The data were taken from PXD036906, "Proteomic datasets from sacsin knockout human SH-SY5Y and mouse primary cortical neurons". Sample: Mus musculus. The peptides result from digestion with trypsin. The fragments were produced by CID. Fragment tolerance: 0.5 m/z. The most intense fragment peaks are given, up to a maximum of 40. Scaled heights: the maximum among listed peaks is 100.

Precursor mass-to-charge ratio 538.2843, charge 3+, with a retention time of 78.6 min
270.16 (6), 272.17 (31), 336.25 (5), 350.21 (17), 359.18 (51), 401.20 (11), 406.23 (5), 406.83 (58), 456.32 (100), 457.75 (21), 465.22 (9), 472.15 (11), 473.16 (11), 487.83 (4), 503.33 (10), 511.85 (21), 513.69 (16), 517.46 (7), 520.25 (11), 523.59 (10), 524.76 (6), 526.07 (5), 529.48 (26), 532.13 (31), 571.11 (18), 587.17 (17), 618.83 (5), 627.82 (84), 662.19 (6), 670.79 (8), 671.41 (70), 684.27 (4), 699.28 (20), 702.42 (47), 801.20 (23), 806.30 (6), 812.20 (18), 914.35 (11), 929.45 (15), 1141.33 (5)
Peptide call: [TMT6plex]-ENPELVDDLSPR
Confidence: high, 99%
Competing matches: none found
PTMs: a TMT 6/10/11-plex tag on the N-terminus
Chemical formula: C66[13C]4H114N17[15N]O25
Mass error: +0.2 ppm
Source protein: Protein piccolo (Pclo, Q9QYX7)
Observed mass: 1611.831 Da
Order taken from the database: E1-N2, P3-E4, L9-S10, P11-R12
Identified fragments: 272.17 y2; 350.21 b4++; 359.18 y3 or b1; 401.20 y7++; 406.83 b5++; 456.32 b6++; 457.75 y8++; 472.15 y4; 473.16 b2; 532.13 parent-H2O+++; 571.11 b8++ or y10++; 587.17 y5; 627.82 y11++ or b9++; 662.19 b10-H2O++; 671.41 b10++; 684.27 y6-H2O; 699.28 b4; 702.42 y6; 801.20 y7; 812.20 b5; 914.35 y8; 1141.33 b8